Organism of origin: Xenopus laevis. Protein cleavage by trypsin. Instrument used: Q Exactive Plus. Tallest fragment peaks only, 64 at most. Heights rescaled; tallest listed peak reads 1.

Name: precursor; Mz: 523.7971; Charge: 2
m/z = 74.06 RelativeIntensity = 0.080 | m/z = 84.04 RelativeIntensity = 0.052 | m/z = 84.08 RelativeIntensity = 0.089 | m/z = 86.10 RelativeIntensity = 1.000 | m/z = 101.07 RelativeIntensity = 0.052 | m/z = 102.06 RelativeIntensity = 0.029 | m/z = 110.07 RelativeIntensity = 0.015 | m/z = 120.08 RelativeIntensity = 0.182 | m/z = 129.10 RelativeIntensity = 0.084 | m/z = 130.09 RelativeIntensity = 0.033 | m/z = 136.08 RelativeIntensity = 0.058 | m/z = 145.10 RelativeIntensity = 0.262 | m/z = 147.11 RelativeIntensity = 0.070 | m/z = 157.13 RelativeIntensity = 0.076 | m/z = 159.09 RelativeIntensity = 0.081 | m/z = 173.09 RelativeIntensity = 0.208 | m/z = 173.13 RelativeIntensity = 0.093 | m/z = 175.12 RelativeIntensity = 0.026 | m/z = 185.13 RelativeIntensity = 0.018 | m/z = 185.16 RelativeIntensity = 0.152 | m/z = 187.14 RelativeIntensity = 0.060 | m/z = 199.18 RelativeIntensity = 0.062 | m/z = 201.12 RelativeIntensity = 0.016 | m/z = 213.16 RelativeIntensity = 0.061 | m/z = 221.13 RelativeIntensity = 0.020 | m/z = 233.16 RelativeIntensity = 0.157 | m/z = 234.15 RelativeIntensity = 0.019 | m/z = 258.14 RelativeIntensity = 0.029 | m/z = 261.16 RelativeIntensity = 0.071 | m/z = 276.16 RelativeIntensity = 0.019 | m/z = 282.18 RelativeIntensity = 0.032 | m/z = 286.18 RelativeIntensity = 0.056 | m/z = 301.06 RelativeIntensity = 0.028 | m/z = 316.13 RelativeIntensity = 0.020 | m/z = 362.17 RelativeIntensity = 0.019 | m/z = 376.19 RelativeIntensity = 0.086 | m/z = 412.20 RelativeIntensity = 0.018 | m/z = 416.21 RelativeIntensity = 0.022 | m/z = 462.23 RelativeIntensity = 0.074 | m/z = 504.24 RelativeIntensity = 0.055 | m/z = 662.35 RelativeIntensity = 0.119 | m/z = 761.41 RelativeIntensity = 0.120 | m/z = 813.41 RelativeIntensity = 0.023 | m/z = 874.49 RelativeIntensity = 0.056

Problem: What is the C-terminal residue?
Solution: The residue is lysine (K).

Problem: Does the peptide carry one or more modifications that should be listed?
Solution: Modifications to report: none.

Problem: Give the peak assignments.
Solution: 147.11 (y1) | 276.16 (y2) | 462.23 (y3) | 662.35 (y5) | 761.41 (y6) | 874.49 (y7) | 173.09 (b2) | 286.18 (b3) | 129.10 (y1-H2O) | 130.09 (y1-NH3) | 258.14 (y2-H2O) | 74.06 (a1) | 145.10 (a2) | 157.13 (internal AI-CO) | 173.13 (internal SL-CO) | 185.13 (internal AI) | 185.16 (internal IV-CO) | 201.12 (internal SL) | 213.16 (internal IV) | 316.13 (internal WE) | 84.04 (E-H2O immonium) | 84.08 (K-NH3 immonium) | 86.10 (L/I immonium) | 102.06 (E immonium) | 159.09 (W immonium)

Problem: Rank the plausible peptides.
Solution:
1. TAIVSLWEK: almost certain, 99%

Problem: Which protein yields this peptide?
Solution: MGC82602 protein (MGC82602, Q6GPU5), residues 9 to 17 (not unique: other genes encoding it, 1).

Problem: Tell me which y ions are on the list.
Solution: y1, y2, y3, y5, y6 and y7.

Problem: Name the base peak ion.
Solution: Ion: L/I immonium. m/z: 86.10. Corresponds to the immonium ion of leucine or isoleucine.

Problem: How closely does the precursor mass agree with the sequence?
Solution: Expected m/z 523.7977; deviation -1.1 ppm.